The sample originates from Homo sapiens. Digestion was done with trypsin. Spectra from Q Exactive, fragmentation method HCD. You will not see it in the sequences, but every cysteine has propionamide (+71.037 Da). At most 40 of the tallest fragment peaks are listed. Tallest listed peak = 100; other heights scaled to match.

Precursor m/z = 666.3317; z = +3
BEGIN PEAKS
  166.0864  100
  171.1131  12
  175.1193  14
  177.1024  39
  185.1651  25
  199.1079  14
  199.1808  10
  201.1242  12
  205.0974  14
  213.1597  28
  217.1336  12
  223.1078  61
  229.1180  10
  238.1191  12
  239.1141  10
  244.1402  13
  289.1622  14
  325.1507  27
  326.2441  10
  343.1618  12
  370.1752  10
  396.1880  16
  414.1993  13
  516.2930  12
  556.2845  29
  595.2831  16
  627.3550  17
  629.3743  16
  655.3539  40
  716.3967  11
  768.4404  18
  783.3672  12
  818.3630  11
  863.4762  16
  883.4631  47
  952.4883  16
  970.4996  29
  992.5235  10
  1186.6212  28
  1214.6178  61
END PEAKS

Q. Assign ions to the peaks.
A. y1 at 166.0864 | int PT-CO at 171.1131 | int VL-CO at 185.1651 | int PT at 199.1079 | int LD-CO at 201.1242 | y2-H2O at 205.0974 | int VL at 213.1597 | y2 at 223.1078 | int LD at 229.1180 | b2 at 244.1402 | int PTGS at 343.1618 | y3 at 370.1752 | int PTGSA at 414.1993 | b5 at 556.2845 | a6 at 627.3550 | b6 at 655.3539 | b7 at 768.4404 | y8 at 783.3672 | b8 at 883.4631 | b9-H2O at 952.4883 | b9 at 970.4996 | a11 at 1186.6212 | b11 at 1214.6178

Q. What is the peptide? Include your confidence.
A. SRPSQVLDSPFPTGSAFGF
Est. probability: 99%

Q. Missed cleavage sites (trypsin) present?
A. Missed sites: 0.

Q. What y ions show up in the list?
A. y1, y2, y3 and y8.

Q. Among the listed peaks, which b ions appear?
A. b2, b5, b6, b7, b8, b9 and b11.